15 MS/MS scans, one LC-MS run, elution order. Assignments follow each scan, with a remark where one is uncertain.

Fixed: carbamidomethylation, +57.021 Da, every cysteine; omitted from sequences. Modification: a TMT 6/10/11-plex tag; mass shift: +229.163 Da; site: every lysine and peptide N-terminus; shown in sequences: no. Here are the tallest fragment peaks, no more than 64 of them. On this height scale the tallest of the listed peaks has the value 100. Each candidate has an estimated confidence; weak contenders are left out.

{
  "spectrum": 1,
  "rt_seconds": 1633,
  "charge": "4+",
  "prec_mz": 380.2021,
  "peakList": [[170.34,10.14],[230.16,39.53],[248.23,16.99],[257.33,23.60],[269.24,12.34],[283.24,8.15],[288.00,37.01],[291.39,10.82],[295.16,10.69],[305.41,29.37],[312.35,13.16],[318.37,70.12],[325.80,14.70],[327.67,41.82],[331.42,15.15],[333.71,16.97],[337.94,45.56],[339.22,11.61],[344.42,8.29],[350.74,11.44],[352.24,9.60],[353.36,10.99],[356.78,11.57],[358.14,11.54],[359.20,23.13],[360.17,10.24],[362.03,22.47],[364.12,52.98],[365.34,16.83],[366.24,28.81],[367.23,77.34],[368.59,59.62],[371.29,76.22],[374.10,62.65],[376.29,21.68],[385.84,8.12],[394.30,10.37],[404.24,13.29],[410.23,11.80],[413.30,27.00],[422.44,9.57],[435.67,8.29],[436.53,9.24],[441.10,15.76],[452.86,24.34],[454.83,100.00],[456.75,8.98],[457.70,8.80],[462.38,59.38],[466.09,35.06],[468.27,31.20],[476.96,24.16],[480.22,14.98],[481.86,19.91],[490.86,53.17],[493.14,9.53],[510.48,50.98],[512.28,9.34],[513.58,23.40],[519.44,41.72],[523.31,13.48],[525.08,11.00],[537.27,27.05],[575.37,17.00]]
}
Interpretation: HLEFSHAQYR selected as M+1
Estimated probability: 90%
Close rivals: n/a
Theoretical neutral mass: 1515.7786 Da | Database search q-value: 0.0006
Fragment assignments:
y7++: 454.83
b1: 367.23
b6++: 490.86
y2 or y5++: 337.94
b6+++: 327.67
y8++: 519.44
y3: 466.09
y4: 537.27
b2: 480.22
a1: 339.22
b5++: 422.44

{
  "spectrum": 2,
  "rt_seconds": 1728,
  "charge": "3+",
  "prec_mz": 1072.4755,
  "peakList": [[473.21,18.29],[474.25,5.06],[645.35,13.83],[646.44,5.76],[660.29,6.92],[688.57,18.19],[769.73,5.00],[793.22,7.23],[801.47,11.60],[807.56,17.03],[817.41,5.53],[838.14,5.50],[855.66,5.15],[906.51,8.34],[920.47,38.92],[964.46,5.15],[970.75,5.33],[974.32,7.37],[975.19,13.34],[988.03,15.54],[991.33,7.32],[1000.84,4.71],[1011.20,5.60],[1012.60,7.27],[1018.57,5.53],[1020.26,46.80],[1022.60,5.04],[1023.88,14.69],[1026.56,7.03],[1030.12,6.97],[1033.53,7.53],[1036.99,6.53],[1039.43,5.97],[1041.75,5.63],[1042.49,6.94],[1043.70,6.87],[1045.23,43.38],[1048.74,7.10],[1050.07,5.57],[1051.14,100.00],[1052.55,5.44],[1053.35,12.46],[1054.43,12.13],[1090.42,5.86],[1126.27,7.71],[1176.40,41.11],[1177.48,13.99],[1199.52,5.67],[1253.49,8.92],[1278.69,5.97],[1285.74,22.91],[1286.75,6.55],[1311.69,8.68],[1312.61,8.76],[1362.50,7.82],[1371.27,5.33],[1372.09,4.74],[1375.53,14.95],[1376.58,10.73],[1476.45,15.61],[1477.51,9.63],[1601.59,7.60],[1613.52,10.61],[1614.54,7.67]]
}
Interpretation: DEGEGAGESDGAGDHPEPGQEM[+15.9949]GDATPK selected as M+1
Estimated probability: 98%
Close rivals: n/a
Theoretical neutral mass: 3213.4046 Da | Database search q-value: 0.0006
Fragment assignments:
y18++: 1020.26
b10: 1176.40
b17++: 920.47
b24++: 1285.74
y2: 473.21
y11++: 688.57
b15++: 807.56
b14: 1476.45
y11: 1375.53
b10 iso1: 1177.48
y4: 645.35
y13++: 801.47
y11 iso1: 1376.58
b15: 1613.52
b14 iso1: 1477.51
b15 iso1: 1614.54
y13: 1601.59
b8: 974.32
y17++: 991.33
b4: 660.29
y4 iso1: 646.44
b22++: 1199.52
y6: 817.41
y7: 964.46
b16++: 855.66

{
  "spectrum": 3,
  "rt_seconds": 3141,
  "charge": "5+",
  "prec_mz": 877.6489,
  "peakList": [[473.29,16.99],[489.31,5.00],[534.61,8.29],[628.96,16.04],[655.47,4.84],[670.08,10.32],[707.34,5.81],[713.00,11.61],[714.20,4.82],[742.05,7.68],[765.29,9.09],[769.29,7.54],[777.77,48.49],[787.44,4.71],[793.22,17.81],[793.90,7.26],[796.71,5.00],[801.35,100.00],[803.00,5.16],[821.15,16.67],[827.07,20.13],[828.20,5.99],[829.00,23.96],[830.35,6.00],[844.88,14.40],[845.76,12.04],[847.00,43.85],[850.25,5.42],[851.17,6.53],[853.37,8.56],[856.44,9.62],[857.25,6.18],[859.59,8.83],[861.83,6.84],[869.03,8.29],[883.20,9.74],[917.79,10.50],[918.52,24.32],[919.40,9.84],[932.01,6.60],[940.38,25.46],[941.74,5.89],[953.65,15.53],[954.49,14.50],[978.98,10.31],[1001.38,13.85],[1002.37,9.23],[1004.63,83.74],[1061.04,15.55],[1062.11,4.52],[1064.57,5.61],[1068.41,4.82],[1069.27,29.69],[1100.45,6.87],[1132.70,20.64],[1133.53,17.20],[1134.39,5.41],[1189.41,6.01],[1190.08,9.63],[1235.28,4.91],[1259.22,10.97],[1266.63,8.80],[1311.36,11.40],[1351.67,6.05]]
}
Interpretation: ATEEPEDVRPEAPLDQEQITAAYPVEHSQLEAHPK selected as M+1
Estimated probability: 85%
Close rivals: ATEEPEDVRPEAPLDQEQITAAYPVEHSQ[+0.9840]LEAHPK, probability 5%
Theoretical neutral mass: 4382.2072 Da | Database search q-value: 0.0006
Fragment assignments (top candidate):
y12++: 801.35
b12++: 777.77
b18++: 1132.70
y2: 473.29
b9++: 628.96
y17++: 1061.04
y15++: 953.65
b7: 1001.38
b7 iso1: 1002.37
b11++: 742.05
b8: 1100.45

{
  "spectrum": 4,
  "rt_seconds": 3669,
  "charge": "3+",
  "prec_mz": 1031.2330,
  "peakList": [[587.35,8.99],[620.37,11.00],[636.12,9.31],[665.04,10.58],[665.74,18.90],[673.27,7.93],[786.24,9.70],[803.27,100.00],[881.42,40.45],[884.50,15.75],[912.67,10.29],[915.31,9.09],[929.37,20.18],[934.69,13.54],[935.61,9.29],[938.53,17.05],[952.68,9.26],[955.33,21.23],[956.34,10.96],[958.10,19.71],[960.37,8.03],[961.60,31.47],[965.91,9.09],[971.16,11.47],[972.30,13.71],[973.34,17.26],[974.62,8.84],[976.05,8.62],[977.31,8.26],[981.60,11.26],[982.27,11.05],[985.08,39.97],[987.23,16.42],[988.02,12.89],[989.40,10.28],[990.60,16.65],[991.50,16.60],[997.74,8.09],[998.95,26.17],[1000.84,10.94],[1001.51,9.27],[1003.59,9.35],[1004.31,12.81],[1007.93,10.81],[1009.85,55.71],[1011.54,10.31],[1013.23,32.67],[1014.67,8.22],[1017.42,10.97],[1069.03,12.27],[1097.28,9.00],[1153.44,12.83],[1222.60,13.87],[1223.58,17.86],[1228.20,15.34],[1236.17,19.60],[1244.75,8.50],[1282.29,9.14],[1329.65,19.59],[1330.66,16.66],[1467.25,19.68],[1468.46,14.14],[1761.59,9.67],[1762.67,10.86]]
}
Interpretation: AATEALGEKPPEN[+0.9840]TPVAGYDIMK selected as M+1
Estimated probability: 40%
Close rivals: AATEALGEKPPENTPVAGYDIMK selected as M+2, probability 20%
Fragment assignments (top candidate):
y14++: 881.42
y6: 955.33
b20++ or y19-H2O++: 1236.17
b9: 1329.65
b9 iso1: 1330.66
b13++: 884.50
y9: 1222.60
b8: 972.30
y17++: 1153.44
b17++: 1069.03
y3: 620.37
y6 iso1: 956.34
b6: 786.24
b18++: 1097.28
b15-H2O++: 974.62
b5: 673.27

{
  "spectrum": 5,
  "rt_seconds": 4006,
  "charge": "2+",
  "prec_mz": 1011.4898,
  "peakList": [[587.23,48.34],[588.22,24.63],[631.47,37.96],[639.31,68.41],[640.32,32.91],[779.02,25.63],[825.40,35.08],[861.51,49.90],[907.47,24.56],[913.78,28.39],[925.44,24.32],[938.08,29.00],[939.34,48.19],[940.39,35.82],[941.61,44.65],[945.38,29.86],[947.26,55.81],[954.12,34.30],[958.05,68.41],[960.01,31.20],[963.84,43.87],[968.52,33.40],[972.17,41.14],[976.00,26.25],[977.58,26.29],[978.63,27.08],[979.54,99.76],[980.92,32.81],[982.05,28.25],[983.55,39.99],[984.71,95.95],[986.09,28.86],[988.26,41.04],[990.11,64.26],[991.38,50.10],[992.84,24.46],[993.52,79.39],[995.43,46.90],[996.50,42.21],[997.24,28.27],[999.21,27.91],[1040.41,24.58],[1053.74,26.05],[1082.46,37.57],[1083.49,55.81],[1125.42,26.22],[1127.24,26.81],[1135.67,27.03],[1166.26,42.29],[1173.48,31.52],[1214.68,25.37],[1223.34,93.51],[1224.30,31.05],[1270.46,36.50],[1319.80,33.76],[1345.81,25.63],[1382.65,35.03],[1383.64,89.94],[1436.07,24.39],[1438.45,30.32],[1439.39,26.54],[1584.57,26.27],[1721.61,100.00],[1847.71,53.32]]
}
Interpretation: none found

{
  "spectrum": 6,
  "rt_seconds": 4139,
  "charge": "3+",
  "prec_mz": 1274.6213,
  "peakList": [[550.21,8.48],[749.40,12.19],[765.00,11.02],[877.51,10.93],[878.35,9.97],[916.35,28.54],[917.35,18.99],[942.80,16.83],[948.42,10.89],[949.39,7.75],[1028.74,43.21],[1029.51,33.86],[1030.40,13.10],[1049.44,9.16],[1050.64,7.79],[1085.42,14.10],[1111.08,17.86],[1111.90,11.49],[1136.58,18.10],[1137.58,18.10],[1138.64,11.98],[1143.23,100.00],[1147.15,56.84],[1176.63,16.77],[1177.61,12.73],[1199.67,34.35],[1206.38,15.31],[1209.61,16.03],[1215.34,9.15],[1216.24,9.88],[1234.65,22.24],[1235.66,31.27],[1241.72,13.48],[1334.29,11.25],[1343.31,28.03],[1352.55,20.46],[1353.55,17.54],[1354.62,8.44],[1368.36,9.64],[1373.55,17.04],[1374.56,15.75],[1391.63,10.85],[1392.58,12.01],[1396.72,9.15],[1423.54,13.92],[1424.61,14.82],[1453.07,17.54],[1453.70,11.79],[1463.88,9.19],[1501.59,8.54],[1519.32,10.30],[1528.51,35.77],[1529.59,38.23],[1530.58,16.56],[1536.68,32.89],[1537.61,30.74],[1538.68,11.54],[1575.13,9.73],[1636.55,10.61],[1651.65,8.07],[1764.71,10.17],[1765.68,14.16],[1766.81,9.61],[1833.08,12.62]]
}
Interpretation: LAEEEDLFGSAHPEEGDLDLASESTAQAQSSK selected as M+2
Estimated probability: 55%
Close rivals: LAEEEDLFGSAHPEEGDLDLASESTAQ[+0.9840]AQSSK selected as M+1, probability 40%
Fragment assignments (top candidate):
b17++: 1028.74
b12 iso1: 1529.59
b12: 1528.51
y13: 1536.68
y13 iso1: 1537.61
b6: 916.35
b21++: 1234.65
y11: 1352.55
b6 iso1: 917.35
y9: 1136.58
y20-H2O++: 1137.58
y11 iso1: 1353.55
y26++: 1453.07
b11-H2O: 1373.55
b8: 1176.63
b11-H2O iso1: 1374.56
y12 iso1: 1424.61
b18++: 1085.42
y12: 1423.54
y22-H2O++: 1241.72
b8 iso1: 1177.61
y5: 749.40
b12++: 765.00
y6: 877.51
y7: 948.42
b11: 1391.63
y15: 1764.71
y28++: 1575.13
y8: 1049.44
y3: 550.21
y14: 1651.65
y7 iso1: 949.39

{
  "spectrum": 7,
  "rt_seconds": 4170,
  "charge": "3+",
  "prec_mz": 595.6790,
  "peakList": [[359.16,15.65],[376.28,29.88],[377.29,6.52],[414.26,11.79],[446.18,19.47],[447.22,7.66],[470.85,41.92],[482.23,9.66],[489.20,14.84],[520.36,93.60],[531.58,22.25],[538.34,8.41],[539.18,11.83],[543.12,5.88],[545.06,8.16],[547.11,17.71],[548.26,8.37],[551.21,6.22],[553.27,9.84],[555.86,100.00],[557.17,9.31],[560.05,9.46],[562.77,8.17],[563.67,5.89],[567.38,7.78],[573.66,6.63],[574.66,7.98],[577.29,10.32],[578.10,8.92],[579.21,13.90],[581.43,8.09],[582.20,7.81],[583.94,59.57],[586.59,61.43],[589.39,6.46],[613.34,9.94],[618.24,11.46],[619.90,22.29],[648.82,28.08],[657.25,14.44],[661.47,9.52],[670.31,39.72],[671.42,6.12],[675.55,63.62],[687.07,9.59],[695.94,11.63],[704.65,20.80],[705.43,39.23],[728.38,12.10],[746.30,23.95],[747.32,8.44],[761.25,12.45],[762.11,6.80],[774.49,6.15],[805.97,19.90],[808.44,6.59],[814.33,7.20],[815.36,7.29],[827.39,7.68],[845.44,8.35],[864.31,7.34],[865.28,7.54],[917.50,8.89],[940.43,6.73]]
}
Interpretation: IQPQMLVAGATSIAR
Estimated probability: 99%
Close rivals: n/a
Theoretical neutral mass: 1784.0181 Da | Error: -1.7 ppm | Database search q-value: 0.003
Fragment assignments:
b8++: 555.86
b7++: 520.36
b11++: 670.31
y8: 746.30
b10++: 619.90
b14++: 805.97
y4: 446.18
y5: 547.11
y3: 359.16
y6: 618.24
b11-H2O++: 661.47
y8 iso1: 747.32
y5 iso1: 548.26
y9: 845.44
b5: 827.39
y4 iso1: 447.22
b6: 940.43
b3-NH3: 551.21

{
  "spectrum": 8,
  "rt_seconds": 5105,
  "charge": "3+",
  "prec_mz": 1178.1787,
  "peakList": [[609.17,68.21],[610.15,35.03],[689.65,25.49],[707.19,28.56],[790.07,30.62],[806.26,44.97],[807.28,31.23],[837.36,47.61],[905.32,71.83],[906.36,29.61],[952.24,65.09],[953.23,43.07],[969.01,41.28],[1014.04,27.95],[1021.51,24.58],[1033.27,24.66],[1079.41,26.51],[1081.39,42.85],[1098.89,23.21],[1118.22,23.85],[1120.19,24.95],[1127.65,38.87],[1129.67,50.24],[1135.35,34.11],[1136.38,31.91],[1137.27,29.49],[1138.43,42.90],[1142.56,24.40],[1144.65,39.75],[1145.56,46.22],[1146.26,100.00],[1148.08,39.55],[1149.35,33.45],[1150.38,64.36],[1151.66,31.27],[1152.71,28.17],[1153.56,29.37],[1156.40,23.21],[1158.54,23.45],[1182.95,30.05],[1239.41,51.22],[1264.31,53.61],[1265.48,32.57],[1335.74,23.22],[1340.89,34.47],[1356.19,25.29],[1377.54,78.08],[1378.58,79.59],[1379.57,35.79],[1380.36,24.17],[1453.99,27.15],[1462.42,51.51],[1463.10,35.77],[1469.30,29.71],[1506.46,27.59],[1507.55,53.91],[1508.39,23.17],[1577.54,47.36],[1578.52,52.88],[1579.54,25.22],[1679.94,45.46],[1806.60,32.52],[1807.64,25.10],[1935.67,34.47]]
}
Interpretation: ADYQ[+0.9840]VVDDEIEADLEENDASEDDIDDGFR
Estimated probability: 30%
Close rivals: ADYQVVDDEIEADLEENDASEDDIDDGFR selected as M+1, probability 20%
Fragment assignments (top candidate):
b10: 1378.58
y5: 609.17
y8: 952.24
b11: 1507.55
b12: 1578.52
b24++: 1462.42
y11: 1239.41
y7: 837.36
b26++: 1577.54
b28++: 1679.94
y8 iso1: 953.23
b18-H2O++: 1138.43
y9: 1081.39
b10 iso1: 1379.57
y5 iso1: 610.15
b15: 1935.67
b14: 1806.60
b19++: 1182.95
b24-H2O++ or b24-NH3++: 1453.99
b12 iso1: 1579.54
b14 iso1: 1807.64
b16++: 1033.27
b7: 1021.51
b11 iso1: 1508.39

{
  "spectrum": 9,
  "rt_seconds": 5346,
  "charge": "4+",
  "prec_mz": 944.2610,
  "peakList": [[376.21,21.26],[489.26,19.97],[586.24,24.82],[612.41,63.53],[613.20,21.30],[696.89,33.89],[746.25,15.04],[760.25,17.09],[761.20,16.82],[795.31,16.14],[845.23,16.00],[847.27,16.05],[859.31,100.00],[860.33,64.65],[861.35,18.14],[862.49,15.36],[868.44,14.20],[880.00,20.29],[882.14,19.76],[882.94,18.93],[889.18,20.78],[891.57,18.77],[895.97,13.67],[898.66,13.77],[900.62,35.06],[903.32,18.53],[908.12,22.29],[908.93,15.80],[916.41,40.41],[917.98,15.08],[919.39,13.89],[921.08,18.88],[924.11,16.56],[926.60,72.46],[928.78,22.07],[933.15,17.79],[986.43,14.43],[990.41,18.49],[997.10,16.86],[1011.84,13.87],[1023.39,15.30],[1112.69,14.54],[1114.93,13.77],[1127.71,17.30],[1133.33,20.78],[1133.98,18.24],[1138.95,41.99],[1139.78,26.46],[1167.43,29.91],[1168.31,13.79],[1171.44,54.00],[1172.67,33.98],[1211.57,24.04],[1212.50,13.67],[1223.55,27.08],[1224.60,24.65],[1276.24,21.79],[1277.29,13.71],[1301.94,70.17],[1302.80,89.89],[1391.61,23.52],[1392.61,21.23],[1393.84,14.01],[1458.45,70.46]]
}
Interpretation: ASNPFLPSGAPATGPSITNPFQPAPPATLTLNQLR selected as M+1
Estimated probability: 85%
Close rivals: n/a
Theoretical neutral mass: 3772.0151 Da | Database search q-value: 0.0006
Fragment assignments:
b6: 859.31
b28++: 1458.45
y25++: 1301.94
b6 iso1: 860.33
y11++: 612.41
b10: 1171.44
y21++: 1138.95
y22++: 1167.43
y11: 1223.55
y11 iso1: 1224.60
y13: 1391.61
y13 iso1: 1392.61
y18++: 990.41
b21++: 1127.71
y14++: 760.25
b5: 746.25

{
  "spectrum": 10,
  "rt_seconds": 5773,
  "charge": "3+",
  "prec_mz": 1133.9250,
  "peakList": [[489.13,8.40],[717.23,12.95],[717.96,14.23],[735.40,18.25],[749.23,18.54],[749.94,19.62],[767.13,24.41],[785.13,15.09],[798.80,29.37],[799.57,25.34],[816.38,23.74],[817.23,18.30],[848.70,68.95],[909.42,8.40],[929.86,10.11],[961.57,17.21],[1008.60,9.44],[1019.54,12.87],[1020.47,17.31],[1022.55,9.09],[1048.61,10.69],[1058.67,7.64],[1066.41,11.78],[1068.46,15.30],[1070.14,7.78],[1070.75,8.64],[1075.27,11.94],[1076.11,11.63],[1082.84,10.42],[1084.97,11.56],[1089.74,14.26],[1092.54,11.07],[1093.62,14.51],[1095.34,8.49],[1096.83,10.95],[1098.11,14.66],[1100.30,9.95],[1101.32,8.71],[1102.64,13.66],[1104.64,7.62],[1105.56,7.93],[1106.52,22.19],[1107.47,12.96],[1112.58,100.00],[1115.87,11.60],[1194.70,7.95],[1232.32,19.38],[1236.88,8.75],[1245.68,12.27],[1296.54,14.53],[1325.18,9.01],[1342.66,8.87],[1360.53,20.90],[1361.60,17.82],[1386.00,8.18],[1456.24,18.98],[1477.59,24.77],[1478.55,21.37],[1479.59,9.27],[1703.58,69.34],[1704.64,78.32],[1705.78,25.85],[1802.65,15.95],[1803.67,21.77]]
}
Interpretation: AALAGGTTM[+15.9949]IIDHVVPEPGTSLLSAFDQWR selected as M+1
Estimated probability: 90%
Close rivals: n/a
Theoretical neutral mass: 3397.7543 Da | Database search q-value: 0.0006
Fragment assignments:
y15 iso1: 1704.64
y15: 1703.58
b15++: 848.70
b14++: 798.80
y13: 1477.59
y16 iso1: 1803.67
y13 iso1: 1478.55
b12: 1360.53
b13++: 749.23
b12 iso1: 1361.60
y18++: 1020.47
b17++: 961.57
y16: 1802.65
y19-H2O++: 1068.46
b23++ or b11: 1245.68
y8: 1022.55
y3: 489.13
y7: 909.42
a10: 1104.64

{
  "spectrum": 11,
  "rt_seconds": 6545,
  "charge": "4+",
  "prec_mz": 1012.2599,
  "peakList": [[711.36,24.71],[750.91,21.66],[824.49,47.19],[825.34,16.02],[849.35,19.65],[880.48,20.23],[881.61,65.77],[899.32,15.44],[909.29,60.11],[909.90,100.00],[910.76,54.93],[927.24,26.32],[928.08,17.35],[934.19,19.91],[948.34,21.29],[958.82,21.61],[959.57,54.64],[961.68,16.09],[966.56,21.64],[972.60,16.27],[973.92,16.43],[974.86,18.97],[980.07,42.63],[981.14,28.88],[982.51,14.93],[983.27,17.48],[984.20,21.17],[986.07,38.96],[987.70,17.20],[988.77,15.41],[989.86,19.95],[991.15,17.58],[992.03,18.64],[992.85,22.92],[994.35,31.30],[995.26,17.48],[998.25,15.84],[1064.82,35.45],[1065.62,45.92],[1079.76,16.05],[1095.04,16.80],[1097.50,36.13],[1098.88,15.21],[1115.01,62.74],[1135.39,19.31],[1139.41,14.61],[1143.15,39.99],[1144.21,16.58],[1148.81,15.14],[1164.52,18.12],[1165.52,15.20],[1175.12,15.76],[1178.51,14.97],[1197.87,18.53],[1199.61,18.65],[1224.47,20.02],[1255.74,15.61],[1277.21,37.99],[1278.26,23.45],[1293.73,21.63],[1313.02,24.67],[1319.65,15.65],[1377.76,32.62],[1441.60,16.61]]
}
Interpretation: FQSSAVMALQEACEAYLVGLFEDTNLCAIHAK selected as M+1
Estimated probability: 35%
Close rivals: FQSSAVMALQEACEAYLVGLFEDTN[+0.9840]LCAIHAK, probability 25%
Fragment assignments (top candidate):
b18++: 1115.01
y12++: 824.49
b19++: 1143.15
y20++: 1277.21
y17++: 1097.50
b17++: 1064.82
y21++: 1313.02
b6: 849.35
b20++: 1199.61
b9: 1164.52
y23++: 1441.60
b9 iso1: 1165.52

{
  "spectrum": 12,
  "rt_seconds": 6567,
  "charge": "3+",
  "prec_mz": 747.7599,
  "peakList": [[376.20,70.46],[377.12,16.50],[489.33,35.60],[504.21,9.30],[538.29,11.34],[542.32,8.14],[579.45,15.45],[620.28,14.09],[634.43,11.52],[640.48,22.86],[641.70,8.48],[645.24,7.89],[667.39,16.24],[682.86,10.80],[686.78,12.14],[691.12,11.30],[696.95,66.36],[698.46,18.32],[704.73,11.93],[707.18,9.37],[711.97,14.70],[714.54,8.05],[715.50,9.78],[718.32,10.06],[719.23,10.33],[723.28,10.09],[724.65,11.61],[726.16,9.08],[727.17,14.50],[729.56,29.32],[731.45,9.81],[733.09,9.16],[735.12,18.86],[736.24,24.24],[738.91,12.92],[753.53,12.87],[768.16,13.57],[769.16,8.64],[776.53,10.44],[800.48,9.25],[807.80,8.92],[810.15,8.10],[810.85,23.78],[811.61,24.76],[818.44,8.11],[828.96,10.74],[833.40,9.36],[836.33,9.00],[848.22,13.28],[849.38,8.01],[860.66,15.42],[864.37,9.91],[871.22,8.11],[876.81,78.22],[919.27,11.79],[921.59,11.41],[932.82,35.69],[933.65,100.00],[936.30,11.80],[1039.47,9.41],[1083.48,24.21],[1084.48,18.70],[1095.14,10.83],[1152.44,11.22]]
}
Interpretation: EIVDSYFPVILDMIK selected as M+1
Estimated probability: 99%
Close rivals: n/a
Theoretical neutral mass: 2239.2580 Da | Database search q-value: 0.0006
Fragment assignments:
b13++: 876.81
y1: 376.20
b10++: 696.95
b14++: 932.82
y2: 489.33
b7: 1083.48
b12++: 810.85
b9++: 640.48
b7 iso1: 1084.48
y1 iso1: 377.12
y8++: 579.45
y3: 620.28
b11++: 753.53
b6: 936.30
y4-NH3: 718.32
b7++: 542.32

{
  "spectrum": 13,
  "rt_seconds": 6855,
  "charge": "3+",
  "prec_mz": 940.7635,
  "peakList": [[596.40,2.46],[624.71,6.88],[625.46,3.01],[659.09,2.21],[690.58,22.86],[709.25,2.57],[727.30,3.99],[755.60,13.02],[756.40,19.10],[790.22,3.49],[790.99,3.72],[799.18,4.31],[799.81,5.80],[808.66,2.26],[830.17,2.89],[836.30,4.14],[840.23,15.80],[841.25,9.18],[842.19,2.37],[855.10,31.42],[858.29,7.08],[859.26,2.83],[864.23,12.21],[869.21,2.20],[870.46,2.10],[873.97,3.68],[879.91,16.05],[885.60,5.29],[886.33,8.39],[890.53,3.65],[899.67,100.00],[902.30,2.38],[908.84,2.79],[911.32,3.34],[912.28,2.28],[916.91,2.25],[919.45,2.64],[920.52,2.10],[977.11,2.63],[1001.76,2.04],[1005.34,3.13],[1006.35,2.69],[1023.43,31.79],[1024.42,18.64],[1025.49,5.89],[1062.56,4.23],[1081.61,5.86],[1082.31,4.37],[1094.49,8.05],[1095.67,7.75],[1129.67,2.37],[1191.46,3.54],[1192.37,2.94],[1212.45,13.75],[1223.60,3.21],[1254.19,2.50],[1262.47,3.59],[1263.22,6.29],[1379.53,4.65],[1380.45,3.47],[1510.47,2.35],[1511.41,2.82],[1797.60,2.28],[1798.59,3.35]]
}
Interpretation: NPTDEYLEGMMSEAPGPINFTMF
Estimated probability: 90%
Close rivals: n/a
Theoretical neutral mass: 2819.2695 Da | Error: -0.3 ppm | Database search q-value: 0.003
Fragment assignments:
b14++: 899.67
y9: 1023.43
b13-H2O++: 855.10
b10++: 690.58
y9 iso1: 1024.42
b20++: 1212.45
b11++: 755.60
b13++: 864.23
y10: 1094.49
b18++: 1081.61
b10: 1379.53
b7: 1062.56
b8: 1191.46
b10 iso1: 1380.45
y11: 1223.60
y9-H2O: 1005.34
b8 iso1: 1192.37
b14: 1797.60
y5: 659.09

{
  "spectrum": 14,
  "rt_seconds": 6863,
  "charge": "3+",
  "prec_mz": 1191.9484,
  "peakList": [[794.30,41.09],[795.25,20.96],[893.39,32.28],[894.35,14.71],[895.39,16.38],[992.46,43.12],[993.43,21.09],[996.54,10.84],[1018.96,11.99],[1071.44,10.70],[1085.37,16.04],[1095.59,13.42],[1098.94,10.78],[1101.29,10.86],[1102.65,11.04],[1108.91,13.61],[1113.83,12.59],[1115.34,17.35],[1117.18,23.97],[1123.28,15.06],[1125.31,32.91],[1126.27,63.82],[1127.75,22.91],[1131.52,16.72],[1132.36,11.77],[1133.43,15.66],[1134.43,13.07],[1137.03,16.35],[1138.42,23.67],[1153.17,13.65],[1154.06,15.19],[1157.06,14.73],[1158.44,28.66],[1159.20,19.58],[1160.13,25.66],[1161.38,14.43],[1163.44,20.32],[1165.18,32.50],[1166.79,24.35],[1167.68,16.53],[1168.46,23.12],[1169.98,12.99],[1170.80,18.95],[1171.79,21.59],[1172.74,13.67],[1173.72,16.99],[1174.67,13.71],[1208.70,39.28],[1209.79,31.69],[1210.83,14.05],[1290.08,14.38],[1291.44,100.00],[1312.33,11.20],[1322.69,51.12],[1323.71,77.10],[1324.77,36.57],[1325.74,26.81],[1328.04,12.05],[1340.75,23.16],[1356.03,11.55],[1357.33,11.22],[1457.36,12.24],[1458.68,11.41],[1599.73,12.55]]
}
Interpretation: ALQLILDVLNPEESQDEDDNVVVTDDSK selected as M+2
Estimated probability: 70%
Close rivals: ALQLILDVLN[+0.9840]PEESQDEDDNVVVTDDSK selected as M+1, probability 5%; ALQLILDVLNPEESQDEDDN[+0.9840]VVVTDDSK selected as M+1, probability 5%
Fragment assignments (top candidate):
b18++: 1126.27
b10: 1322.69
y7: 992.46
y5: 794.30
b9: 1208.70
y18++: 1125.31
y6: 893.39
b9 iso1: 1209.79
y7 iso1: 993.43
y5 iso1: 795.25
y6 iso1: 894.35
b8: 1095.59
b7: 996.54

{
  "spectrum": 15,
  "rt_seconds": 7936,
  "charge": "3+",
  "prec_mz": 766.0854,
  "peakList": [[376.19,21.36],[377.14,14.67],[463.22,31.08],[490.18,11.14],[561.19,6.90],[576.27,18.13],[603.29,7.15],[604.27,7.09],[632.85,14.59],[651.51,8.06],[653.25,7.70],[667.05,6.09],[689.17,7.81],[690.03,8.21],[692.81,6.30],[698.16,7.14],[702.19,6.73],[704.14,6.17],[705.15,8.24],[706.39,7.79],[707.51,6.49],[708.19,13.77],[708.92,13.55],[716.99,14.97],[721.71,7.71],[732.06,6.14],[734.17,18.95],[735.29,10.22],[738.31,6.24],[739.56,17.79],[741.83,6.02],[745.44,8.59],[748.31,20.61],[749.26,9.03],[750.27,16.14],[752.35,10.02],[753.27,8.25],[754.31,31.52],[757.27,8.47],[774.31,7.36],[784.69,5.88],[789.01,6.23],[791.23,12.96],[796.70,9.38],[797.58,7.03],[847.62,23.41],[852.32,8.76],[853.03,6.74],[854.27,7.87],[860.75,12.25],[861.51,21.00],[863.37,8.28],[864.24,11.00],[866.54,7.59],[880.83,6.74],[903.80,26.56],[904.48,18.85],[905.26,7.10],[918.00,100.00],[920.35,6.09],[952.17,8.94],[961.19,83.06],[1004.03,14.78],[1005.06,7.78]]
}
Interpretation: FAEVEDVVNSILFLLSDR selected as M+1
Estimated probability: 55%
Close rivals: FYHPEKEDGMLNK selected as M+1, probability 10%
Fragment assignments (top candidate):
b14++: 903.80
y6: 750.27
b11++: 716.99
y4: 490.18
y7: 863.37
y5: 603.29
b6: 920.35

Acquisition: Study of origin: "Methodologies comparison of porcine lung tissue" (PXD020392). This one is from Sus scrofa domesticus. The sample: material: lung tissue; tmt mix: control and hydrogen sulfide inhalation lung samples; fraction: fraction 4. Digestion: trypsin. Instrument: Orbitrap Fusion Lumos, CID. MS2 resolution: low (0.5 m/z tolerance).